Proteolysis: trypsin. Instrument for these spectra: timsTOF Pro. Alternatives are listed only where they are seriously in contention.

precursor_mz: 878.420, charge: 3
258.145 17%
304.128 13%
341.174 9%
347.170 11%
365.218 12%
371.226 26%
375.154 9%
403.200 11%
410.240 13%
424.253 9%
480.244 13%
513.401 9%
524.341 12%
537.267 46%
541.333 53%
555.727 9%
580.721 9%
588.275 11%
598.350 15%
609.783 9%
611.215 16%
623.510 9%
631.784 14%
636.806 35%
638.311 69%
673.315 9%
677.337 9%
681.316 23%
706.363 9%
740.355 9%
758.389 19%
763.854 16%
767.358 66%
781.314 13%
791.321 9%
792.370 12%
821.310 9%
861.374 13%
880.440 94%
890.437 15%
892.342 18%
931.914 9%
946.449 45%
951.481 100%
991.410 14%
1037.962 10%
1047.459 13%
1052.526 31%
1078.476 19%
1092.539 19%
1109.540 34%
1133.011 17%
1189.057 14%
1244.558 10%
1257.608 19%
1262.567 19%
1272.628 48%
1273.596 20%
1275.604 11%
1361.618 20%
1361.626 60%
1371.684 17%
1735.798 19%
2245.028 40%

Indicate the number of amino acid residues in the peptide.
The peptide is 26 residues long.

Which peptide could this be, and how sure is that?
VSAIGLGC(cam)MGMGQVYGTALETGDAFK 0.99

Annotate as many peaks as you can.
258.15 -> b3+, 365.22 -> y3+, 371.23 -> b4+, 410.24 -> b5-H2O+, 480.24 -> y4+, 537.27 -> y5+, 541.33 -> b6+, 598.35 -> b7+, 636.81 -> y12++, 638.31 -> y6+, 677.34 -> y13-H2O++, 758.39 -> b8+, 767.36 -> y7+, 880.44 -> y8+, 946.45 -> b10+, 951.48 -> y9+, 1037.96 -> y20-H2O++, 1052.53 -> y10+, 1092.54 -> y11-NH3+, 1109.54 -> y11+, 1244.56 -> b13-H2O+, 1262.57 -> b13+, 1272.63 -> y12+, 1361.63 -> b14+, 1371.68 -> y13+, 1735.80 -> b18-H2O+, 2245.03 -> y22-H2O+